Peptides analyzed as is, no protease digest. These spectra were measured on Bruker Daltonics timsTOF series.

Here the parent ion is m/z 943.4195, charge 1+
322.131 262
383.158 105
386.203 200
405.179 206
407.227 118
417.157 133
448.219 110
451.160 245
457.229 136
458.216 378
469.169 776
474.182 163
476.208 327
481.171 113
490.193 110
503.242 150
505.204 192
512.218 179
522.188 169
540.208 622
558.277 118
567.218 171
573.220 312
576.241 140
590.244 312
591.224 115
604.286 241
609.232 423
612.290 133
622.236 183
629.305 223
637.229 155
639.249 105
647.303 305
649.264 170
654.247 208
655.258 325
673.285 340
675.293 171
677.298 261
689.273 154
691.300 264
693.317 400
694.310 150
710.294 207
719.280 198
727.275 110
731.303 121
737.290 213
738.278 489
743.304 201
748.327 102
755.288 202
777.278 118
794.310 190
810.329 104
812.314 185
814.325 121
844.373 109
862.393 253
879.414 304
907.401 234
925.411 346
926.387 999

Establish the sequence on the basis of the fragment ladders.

The neutral mass is 942.412 Da for the 1+ precursor at m/z 943.4195.

Series: b; read from: N-terminus; start: a proton (1.007):
b ion 322.131: +321.124 = a gap that this step does not resolve
b ion 469.169: +147.038 = M(+15.99)
b ion 540.208: +71.039 = A
b ion 654.247: +114.039 = N
b ion 755.288: +101.041 = T
b ion 812.314: +57.026 = G
How far from the last b ion to MH+ minus water? 113.09 = L/I

Reading, N- to C-terminus: [321.124 Da]M[+15.9949]ANTGL (unresolved stretches are given as masses). I and L are not distinguished.

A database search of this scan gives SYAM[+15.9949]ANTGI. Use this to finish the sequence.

SYA accounts for the 321.124 gap (calc. 321.132).
Total: 942.412 Da calculated, 942.412 Da from the precursor.

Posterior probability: 99%
Labelled peaks:
b3: 322.131
y4-H2O: 386.203
b4-H2O: 451.160
y5-H2O: 457.229
y5-NH3: 458.216
b4: 469.169
b5-CH4SO: 476.208
a5: 512.218
b5-H2O: 522.188
b5: 540.208
y6-CH4SO: 558.277
b6-CH4SO: 590.244
b6-NH3: 637.229
b6: 654.247
y7-H2O: 675.293
b7-CH4SO: 691.300
y7: 693.317
y7 iso1: 694.310
b7-H2O: 737.290
b7-NH3: 738.278
b8-CH4SO: 748.327
b7: 755.288
b8-H2O: 794.310
b8: 812.314
precursor-CH4SO: 879.414
precursor-H2O: 925.411
precursor-NH3: 926.387